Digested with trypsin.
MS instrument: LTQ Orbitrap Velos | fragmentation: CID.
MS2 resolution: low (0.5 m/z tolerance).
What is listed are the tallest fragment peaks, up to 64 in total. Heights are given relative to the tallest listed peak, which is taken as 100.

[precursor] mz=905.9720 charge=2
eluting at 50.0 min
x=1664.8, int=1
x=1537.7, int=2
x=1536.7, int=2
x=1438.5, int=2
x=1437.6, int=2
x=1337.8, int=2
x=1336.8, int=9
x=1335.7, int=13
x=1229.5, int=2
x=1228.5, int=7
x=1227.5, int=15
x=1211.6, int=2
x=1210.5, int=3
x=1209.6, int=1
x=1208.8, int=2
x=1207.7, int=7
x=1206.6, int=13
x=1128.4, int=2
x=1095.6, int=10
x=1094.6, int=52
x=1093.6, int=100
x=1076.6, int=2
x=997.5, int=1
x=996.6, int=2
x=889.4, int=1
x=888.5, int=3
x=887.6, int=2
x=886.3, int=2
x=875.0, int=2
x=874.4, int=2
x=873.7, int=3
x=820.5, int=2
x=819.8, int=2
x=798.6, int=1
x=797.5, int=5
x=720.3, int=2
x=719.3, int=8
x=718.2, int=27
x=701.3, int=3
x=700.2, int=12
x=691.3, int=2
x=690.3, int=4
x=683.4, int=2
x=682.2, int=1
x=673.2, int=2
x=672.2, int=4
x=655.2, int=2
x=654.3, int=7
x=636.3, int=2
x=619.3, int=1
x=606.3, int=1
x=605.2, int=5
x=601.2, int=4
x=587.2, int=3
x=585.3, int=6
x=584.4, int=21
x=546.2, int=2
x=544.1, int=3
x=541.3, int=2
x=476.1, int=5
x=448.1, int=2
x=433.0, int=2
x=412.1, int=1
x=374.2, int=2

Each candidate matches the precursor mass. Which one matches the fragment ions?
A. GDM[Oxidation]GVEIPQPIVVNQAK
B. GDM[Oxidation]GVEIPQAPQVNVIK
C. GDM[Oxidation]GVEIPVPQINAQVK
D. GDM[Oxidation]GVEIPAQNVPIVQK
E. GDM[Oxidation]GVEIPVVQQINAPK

Chosen: D (GDM[Oxidation]GVEIPAQNVPIVQK).

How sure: secure, 99%
Ions assigned: y3 at 374.2, b5 at 476.1, y5 at 584.4, y5 M+1 at 585.3, b6-H2O at 587.2, b6 at 605.2, b6 M+1 at 606.3, y6 at 683.4, a7 at 690.3, b7-H2O at 700.2, b7 at 718.2, b7 M+1 at 719.3, y7 at 797.5, y7 M+1 at 798.6, b9 at 886.3, y10-NH3 at 1076.6, y10 at 1093.6, y10 M+1 at 1094.6, b11 at 1128.4, y11 at 1206.6, y11 M+1 at 1207.7, b12-NH3 at 1210.5, b12-NH3 M+1 at 1211.6, b12 at 1227.5, b12 M+1 at 1228.5, y12 at 1335.7, y12 M+1 at 1336.8, b14 at 1437.6, b14 M+1 at 1438.5, b15 at 1536.7, b15 M+1 at 1537.7, b16 at 1664.8